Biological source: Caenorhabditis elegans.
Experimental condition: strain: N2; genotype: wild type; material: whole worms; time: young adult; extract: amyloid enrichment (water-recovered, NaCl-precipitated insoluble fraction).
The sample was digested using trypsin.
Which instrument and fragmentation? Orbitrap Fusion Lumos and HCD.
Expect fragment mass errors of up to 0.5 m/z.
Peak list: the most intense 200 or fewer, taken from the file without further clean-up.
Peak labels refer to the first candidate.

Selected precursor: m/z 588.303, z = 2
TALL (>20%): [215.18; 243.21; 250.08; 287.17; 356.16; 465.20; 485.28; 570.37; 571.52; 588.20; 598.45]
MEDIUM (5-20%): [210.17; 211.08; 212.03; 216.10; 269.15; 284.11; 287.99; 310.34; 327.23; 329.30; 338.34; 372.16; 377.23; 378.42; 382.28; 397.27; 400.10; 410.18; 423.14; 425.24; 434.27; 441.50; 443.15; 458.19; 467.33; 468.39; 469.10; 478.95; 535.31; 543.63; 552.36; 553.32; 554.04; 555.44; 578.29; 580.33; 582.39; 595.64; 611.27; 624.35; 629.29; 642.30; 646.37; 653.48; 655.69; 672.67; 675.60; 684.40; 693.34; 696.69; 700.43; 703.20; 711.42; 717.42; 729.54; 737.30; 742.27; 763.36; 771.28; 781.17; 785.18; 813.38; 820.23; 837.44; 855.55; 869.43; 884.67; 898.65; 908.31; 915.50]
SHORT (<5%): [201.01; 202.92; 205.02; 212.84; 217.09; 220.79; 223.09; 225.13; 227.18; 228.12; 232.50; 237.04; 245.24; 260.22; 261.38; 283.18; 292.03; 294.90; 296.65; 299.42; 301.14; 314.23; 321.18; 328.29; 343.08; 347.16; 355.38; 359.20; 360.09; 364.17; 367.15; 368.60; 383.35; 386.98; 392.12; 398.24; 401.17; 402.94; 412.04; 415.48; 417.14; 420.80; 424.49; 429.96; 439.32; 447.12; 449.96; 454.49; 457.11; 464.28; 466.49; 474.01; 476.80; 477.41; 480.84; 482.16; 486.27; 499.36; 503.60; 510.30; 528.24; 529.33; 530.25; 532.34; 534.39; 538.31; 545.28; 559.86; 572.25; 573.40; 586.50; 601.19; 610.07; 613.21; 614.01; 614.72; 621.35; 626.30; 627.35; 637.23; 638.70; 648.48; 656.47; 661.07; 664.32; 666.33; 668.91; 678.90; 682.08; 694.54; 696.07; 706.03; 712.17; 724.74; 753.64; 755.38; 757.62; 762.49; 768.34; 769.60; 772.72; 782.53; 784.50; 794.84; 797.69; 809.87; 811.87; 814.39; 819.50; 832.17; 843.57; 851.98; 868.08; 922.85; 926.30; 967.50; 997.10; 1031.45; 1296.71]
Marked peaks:
250.08	y2 +AC(cam)
321.18	y3 +A
465.20	y5 +SG
578.29	y6 +I
243.21	b2 +EL
356.16	b3 +I
485.28	b4 +E
598.45	b5 +I
711.42	b6 +I
855.55	b8 +SG
915.50	y9-H2O
225.13	b2-H2O
338.34	b3-H2O
467.33	b4-H2O
580.33	b5-H2O
215.18	a2
570.37	a5
468.39	b4-H2O isotope
486.27	b4 isotope
Hits:
#1 ELIEIISGAAC(cam): almost certain, 99%
Formula: C50H86N12O18S
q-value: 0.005
Protein: F-ATPase gamma subunit (CELE_Y69A2AR.18, Q95XJ0)
Cleavage: one end was not made by the enzyme
Order taken from the database: E1-L2, S7-G8, A10-C11